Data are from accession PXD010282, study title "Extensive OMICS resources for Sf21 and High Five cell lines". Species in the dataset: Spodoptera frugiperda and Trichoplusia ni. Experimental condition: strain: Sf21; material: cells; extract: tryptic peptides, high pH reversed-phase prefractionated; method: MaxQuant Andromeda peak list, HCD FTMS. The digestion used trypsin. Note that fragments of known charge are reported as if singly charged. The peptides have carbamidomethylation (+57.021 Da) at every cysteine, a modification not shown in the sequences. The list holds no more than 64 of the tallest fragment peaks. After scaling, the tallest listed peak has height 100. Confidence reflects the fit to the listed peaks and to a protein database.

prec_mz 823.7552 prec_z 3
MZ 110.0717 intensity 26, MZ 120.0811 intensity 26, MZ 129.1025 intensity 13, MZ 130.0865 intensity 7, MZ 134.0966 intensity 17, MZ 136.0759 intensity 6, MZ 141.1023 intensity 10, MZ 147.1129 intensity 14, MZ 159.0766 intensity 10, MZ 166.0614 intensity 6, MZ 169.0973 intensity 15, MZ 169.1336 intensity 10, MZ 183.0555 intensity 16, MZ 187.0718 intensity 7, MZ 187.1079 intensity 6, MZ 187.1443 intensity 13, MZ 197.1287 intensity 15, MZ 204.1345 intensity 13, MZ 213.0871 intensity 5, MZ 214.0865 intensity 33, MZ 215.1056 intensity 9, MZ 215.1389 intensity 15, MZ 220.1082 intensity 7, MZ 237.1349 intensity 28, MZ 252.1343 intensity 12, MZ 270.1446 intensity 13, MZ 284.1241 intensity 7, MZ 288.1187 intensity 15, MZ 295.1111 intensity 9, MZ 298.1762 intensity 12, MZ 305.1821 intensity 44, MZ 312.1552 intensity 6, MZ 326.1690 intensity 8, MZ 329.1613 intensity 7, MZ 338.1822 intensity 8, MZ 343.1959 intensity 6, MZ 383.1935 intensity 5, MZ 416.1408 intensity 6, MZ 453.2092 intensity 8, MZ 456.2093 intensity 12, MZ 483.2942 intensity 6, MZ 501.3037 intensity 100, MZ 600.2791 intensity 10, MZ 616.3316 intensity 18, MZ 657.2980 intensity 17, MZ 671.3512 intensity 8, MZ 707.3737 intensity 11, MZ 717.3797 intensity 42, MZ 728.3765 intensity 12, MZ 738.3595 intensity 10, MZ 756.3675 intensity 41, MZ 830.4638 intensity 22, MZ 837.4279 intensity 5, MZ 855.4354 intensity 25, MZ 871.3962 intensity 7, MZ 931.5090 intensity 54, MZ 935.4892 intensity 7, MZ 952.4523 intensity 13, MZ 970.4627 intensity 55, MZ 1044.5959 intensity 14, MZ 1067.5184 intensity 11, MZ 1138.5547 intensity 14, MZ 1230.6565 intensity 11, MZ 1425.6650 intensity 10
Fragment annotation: y1 at 147.11; y2 at 204.13; y3 at 305.18; y5 at 501.30; y6 at 616.33; y7 at 717.38; y8 at 830.46; y9 at 931.51; y10 at 1044.60; y12 at 1230.66; y19^2 at 935.49; b2 at 237.13; b3 at 338.18; b4 at 453.21; b5 at 600.28; b6 at 657.30; b7 at 756.37; b8 at 855.44; b9 at 970.46; b10 at 1067.52; b11 at 1138.55; b14 at 1425.67; y1-H2O at 129.10; y1-NH3 at 130.09; y2-NH3 at 187.11; y5-H2O at 483.29; b7-H2O at 738.36; b8-H2O at 837.43; b9-H2O at 952.45; a7 at 728.38; internal-PA-CO at 141.10; internal-TG at 159.08; internal-PA at 169.10; internal-PV-CO at 169.13; internal-GE at 187.07; internal-IT-CO at 187.14; internal-PV at 197.13; internal-DP at 213.09; internal-IT at 215.14; internal-PAT-H2O at 252.13; internal-PAT at 270.14; internal-DPA at 284.12; internal-TGE at 288.12; internal-PVT at 298.18; internal-VDP at 312.16; internal-VDPA at 383.19; internal-PATGE at 456.21; immonium H at 110.07; immonium F at 120.08
Candidate sequences:
  VHTDFGVVDPATGEITITDPVTGK: 99%
Calculated mass: 2468.2435 Da
Bond coverage: 20 of 23
From protein: SFRICE_024780 (SFRICE_024780, A0A2H1VKN9)
Location: 1169-1192
Protein's organism: Spodoptera frugiperda
Order not shown by the fragments: V1-H2, G13-E14, P20-V21